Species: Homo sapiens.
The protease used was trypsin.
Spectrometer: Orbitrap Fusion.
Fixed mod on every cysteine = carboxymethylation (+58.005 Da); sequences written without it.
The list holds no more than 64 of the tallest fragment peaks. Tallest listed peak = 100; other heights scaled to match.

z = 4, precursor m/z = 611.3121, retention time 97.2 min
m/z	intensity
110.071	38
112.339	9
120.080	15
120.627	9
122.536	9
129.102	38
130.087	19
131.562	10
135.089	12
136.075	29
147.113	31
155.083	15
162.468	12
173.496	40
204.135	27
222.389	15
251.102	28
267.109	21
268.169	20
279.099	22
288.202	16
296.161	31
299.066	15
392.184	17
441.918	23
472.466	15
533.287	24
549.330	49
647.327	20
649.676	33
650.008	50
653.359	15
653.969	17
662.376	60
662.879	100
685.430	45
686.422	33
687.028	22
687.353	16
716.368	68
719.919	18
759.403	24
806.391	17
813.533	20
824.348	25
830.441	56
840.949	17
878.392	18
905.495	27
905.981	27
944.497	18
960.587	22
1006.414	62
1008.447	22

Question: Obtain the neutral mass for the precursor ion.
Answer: 2441.219 Da; that is (m/z − 1.00728) times 4.

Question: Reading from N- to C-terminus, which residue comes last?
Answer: K (lysine).

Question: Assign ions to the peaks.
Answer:
imm. H: 110.071
imm. F: 120.080
y1-H2O: 129.102
y1-NH3: 130.087
y1: 147.113
a2: 155.083
a3: 268.169
b3: 296.161
y11(3+): 441.918
y9(2+): 549.330
y16(3+): 649.676
y16(3+) M+1: 650.008
y11-H2O(2+): 653.359
y11(2+): 662.376
y6: 685.430
y18(3+): 716.368
y7: 813.533
y14(2+): 840.949
y8: 960.587
b9: 1006.414

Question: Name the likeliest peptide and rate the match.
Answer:
  [-17.0265]-QALAEHEDELPEHFKPSQLIK: 99%

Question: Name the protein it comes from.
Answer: Lysine-specific demethylase PHF2 (PHF2, O75151), residues 413 to 433.

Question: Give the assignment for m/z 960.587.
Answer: m/z 960.587 = y8; the last 8 residues (FKPSQLIK), charge 1+.

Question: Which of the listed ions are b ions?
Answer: b3 and b9.

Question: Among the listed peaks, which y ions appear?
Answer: y1, y6, y7, y8, y9, y11, y14, y16 and y18.